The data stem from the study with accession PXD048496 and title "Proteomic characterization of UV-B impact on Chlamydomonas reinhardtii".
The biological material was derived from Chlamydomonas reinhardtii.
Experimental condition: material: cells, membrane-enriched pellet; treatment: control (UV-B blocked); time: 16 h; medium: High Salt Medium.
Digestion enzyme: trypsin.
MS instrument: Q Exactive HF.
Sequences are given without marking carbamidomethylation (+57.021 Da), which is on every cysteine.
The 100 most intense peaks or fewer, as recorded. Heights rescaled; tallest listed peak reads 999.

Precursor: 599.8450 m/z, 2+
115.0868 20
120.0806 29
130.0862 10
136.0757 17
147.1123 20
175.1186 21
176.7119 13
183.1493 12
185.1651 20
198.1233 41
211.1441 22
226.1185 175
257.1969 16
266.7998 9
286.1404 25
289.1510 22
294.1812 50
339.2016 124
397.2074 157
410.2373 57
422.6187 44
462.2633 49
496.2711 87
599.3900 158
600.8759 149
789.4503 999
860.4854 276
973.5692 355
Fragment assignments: 147.11 [y1+ +K] | 294.18 [y2+ +F] | 789.45 [y7+] | 860.49 [y8+ +A] | 973.57 [y9+ +L] | 226.12 [b2+ +PQ] | 339.20 [b3+ +L] | 410.24 [b4+ +A] | 130.09 [y1-NH3+] | 198.12 [a2+] | 183.15 [int PL-CO] | 211.14 [int PL] | 286.14 [int GEV] | 397.21 [int PLGE] | 120.08 [Imm-F]
Best match: PQLAPLGEVFK (99%)
Mass error: -0.3 ppm; Bonds covered: 5 of 10; Organism: Chlamydomonas reinhardtii; Stretches of unproven order: P1-Q2, P5-V9